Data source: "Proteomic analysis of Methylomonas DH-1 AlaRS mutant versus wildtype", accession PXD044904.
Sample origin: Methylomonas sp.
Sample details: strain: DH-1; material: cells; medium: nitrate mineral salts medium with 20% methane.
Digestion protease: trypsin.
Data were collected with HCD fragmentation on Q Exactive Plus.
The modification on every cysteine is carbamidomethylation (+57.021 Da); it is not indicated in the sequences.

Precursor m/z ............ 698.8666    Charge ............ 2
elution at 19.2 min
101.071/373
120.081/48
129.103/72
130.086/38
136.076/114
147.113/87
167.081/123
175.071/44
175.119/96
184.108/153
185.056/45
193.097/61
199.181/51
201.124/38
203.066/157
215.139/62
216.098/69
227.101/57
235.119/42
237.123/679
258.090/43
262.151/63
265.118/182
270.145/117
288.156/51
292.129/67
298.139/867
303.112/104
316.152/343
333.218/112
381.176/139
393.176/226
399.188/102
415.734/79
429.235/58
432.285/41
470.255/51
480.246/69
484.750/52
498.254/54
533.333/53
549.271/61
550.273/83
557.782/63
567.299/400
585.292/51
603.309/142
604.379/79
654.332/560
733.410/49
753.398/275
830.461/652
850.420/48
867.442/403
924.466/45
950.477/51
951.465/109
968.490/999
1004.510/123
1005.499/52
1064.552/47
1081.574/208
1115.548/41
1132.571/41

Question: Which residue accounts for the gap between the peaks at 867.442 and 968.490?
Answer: The interval measures 101.048 and matches threonine (T), residue mass 101.048.

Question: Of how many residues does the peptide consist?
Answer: 13 amino acid residues.

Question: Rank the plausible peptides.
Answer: DSLITNVSPHASR
Estimated confidence: 90%
Other possibilities: none

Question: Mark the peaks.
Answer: 175.119 y1+, 262.151 y2+, 567.299 y5+, 654.332 y6+, 753.398 y7+, 867.442 y8+, 968.490 y9+, 484.750 y9++, 1081.574 y10+, 203.066 b2+, 316.152 b3+, 429.235 b4+, 550.273 y5-NH3+, 850.420 y8-NH3+, 950.477 y9-H2O+, 951.465 y9-NH3+, 185.056 b2-H2O+, 298.139 b3-H2O+, 175.071 a2+, 288.156 a3+, 201.124 internal SL, 215.139 internal IT, 216.098 internal TN, 235.119 internal PH

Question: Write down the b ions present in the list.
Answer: b2, b3 and b4.

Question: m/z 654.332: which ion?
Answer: The peak at m/z 654.332 is assigned to y6+, which represents the last 6 residues (SPHASR), charge 1+.

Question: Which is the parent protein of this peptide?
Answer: Protein HflC (A1507_02670, A0A177N3D8, Methylomonas koyamae), residues 142 to 154; it is shared, with other genes numbering 1.

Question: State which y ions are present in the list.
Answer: y1, y2, y5, y6, y7, y8, y9 and y10.